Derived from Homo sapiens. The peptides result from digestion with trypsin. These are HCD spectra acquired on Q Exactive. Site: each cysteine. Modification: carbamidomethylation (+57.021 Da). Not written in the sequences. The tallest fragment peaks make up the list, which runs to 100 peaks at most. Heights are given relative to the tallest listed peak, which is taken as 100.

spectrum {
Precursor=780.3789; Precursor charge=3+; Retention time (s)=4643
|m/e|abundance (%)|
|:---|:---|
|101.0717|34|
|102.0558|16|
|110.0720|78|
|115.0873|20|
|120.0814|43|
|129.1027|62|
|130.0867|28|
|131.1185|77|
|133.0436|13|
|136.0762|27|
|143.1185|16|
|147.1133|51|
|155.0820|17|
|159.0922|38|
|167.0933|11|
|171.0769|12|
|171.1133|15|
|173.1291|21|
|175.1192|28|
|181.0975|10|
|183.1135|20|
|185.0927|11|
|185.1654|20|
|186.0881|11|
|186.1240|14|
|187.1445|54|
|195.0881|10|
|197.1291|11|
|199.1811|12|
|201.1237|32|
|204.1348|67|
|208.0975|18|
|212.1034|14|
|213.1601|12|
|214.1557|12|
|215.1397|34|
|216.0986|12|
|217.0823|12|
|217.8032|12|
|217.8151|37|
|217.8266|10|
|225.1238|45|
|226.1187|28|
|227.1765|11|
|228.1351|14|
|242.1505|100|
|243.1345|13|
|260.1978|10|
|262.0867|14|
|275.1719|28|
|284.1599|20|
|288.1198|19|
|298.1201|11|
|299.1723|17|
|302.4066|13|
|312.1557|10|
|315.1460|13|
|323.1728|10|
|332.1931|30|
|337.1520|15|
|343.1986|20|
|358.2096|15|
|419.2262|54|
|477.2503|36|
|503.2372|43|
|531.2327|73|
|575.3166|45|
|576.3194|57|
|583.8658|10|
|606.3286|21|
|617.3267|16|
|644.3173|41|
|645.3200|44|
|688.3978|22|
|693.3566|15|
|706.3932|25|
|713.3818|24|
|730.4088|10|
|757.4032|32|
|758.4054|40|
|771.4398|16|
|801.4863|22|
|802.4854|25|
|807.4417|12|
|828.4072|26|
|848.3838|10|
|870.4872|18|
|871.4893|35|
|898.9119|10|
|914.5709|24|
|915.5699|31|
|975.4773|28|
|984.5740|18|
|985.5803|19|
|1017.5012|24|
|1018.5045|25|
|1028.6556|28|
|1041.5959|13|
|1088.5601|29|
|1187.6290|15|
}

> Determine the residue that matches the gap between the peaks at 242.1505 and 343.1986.
A residue mass of 101.0477, that of threonine (T), matches the observed gap of 101.0481.

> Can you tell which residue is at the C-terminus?
Lysine, K.

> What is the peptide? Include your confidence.
LQTSLTCNSM[Oxidation]VLFDHVGCLK
Conf.: 99%

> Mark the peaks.
101.0717 [immonium Q] | 110.0720 [immonium H] | 120.0814 [immonium F] | 129.1027 [y1-H2O] | 130.0867 [y1-NH3] | 133.0436 [immonium C(cam)] | 147.1133 [y1] | 214.1557 [a2] | 225.1238 [b2-NH3] | 242.1505 [b2] | 260.1978 [y2] | 343.1986 [b3] | 477.2503 [y4] | 576.3194 [y5] | 713.3818 [y6] | 828.4072 [y7] | 848.3838 [y14++] | 898.9119 [y15++] | 975.4773 [y8] | 1088.5601 [y9] | 1187.6290 [y10]